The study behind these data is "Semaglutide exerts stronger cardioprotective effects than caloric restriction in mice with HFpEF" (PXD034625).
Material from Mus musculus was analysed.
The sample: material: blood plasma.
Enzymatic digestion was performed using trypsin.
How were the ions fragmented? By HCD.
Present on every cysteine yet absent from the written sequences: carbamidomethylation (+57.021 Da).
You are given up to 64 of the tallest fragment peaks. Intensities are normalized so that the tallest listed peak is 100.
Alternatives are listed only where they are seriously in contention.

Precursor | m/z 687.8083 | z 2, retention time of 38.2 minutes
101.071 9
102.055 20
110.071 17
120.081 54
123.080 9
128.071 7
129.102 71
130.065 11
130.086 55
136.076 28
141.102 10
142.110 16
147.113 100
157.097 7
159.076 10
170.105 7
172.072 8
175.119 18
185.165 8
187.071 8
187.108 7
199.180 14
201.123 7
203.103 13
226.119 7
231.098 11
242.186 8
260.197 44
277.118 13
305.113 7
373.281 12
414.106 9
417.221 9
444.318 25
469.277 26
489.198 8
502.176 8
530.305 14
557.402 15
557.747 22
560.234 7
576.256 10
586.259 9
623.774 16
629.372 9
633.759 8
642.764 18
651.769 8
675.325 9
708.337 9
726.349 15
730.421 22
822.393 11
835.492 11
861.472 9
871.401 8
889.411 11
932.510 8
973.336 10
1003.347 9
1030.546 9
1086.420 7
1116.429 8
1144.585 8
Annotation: 147.113 y1 +K | 260.197 y2 +I | 373.281 y3 +L | 444.318 y4 +A | 557.402 y5 +I | 835.492 y7 +YD | 187.108 b2 +VS | 129.102 y1-H2O | 130.086 y1-NH3 | 242.186 y2-H2O | 932.510 y8-NH3 | 136.076 immonium Y
Possible identities:
1. VSEGNYDIALIK + an iron(III) ion in place of three protons (+52.911 Da) (site open) (prob. 90%)
Source protein: Plasma kallikrein (Klkb1, P26262)
Neutral mass: 1373.602 Da